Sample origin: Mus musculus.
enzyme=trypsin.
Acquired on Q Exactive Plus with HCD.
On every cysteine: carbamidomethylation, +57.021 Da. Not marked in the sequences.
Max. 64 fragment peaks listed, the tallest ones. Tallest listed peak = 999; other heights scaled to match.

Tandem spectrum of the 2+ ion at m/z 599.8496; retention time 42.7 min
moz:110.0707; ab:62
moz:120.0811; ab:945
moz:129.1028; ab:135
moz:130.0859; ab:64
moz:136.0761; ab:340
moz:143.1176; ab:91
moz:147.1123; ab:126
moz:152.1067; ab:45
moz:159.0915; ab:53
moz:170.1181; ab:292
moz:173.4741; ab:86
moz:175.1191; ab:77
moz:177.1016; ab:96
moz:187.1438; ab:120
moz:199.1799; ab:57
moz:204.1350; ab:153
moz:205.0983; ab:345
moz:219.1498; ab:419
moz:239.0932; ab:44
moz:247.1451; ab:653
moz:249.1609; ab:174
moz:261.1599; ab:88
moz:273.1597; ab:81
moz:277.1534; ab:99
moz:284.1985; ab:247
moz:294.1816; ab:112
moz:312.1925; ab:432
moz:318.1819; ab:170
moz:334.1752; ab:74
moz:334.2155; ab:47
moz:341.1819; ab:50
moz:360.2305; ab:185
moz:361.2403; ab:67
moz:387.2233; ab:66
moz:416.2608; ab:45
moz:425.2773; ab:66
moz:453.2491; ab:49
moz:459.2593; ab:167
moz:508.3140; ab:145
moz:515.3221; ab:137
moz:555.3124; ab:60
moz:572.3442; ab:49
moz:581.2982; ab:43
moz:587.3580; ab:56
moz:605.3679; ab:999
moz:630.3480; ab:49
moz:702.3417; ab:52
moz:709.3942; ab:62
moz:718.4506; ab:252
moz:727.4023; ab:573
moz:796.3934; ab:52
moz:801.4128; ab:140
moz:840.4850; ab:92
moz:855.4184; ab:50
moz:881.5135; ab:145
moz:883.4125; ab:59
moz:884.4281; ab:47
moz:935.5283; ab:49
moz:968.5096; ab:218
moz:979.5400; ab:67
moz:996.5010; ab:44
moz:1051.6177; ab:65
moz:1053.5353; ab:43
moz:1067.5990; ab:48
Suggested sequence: FGLYLPK[hydroxyisobutyryl]FK
Estimated confidence: very likely
Could also be: none found
Elemental formula: C62H91N11O13
Calculated monoisotopic mass: 1197.6798 Da
Precursor error: +4.1 ppm
Share of listed intensity explained: 44%
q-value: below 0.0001
From protein: Electrogenic aspartate/glutamate antiporter SLC25A12, mitochondrial (Slc25a12, Q8BH59)
Organism: Mus musculus
Neutral mass: 1197.685 Da
Residues whose order the peaks leave open: none
Identified fragments:
147.1123 → y1
294.1816 → y2
508.3140 → y3
605.3679 → y4
718.4506 → y5
881.5135 → y6
1051.6177 → y8
205.0983 → b2
318.1819 → b3
129.1028 → y1-H2O
130.0859 → y1-NH3
277.1534 → y2-NH3
587.3580 → y4-H2O
177.1016 → a2
334.1752 → GLY internal
425.2773 → LPK[hydroxyisobutyryl] internal
459.2593 → PK[hydroxyisobutyryl]F internal
572.3442 → LPK[hydroxyisobutyryl]F internal
120.0811 → F immonium
136.0761 → Y immonium